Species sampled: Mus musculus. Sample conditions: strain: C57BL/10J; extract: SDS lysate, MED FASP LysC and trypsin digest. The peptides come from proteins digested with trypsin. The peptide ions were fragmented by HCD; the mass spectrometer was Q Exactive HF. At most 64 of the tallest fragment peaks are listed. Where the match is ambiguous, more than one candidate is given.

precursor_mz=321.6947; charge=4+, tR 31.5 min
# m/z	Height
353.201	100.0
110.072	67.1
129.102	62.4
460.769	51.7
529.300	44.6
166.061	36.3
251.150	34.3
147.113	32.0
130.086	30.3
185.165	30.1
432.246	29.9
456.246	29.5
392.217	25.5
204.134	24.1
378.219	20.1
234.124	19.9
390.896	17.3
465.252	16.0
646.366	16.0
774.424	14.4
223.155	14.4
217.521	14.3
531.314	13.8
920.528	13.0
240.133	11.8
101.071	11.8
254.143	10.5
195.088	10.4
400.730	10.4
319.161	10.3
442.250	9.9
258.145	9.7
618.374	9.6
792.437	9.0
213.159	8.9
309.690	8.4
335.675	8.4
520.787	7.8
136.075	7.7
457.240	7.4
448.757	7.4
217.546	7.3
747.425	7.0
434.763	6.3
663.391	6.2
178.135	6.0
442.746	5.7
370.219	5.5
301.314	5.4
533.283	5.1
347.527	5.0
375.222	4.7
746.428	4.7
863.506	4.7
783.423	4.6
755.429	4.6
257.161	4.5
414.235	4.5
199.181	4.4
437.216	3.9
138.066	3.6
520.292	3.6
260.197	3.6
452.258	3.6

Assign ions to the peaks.
147.11,y1 +K
863.51,y7
920.53,y8 +G
460.77,y8++
529.30,y9++ +H
353.20,y9+++
390.90,y10+++ +I
448.76,b8++
129.10,y1-H2O
130.09,y1-NH3
257.16,y2-H2O
258.15,y2-NH3
452.26,y8-NH3++
520.79,y9-NH3++
199.18,a2
370.22,internal GGVR
101.07,Q immonium
110.07,H immonium
136.08,Y immonium

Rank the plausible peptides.
LIHGGVRYLQK, probability 99%